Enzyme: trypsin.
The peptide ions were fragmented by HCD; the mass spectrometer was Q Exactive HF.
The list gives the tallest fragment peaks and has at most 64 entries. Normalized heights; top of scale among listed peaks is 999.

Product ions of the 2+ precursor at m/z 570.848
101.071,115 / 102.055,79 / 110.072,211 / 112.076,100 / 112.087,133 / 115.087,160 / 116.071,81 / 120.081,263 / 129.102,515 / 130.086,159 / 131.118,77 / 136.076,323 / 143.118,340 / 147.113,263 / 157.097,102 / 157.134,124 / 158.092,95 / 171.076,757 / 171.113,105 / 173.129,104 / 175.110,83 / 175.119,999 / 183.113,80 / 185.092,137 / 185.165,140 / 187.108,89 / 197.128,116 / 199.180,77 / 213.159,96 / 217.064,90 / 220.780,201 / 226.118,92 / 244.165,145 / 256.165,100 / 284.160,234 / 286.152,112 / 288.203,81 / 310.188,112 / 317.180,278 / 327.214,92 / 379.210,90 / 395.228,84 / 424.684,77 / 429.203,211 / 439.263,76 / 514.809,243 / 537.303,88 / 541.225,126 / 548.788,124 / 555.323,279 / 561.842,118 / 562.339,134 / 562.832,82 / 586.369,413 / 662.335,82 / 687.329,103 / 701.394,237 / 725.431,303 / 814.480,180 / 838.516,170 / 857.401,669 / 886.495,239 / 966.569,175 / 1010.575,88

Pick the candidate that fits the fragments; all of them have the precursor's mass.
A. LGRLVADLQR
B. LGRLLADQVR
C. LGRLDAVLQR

C: LGRLDAVLQR. The b and y ions that match come to 8 for A, 6 for B and 10 for C.

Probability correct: 99%
Peak labels:
101.071 Imm-Q
112.087 Imm-R-17
143.118 a2
158.092 y1-17
171.113 b2
175.119 y1
286.152 y2-17
310.188 b3-17
327.214 b3
555.323 b5
561.842 precursor-18^2
562.339 precursor-17^2
586.369 y5
701.394 y6
725.431 b7
814.480 y7
838.516 b8
966.569 b9
1010.575 y9-17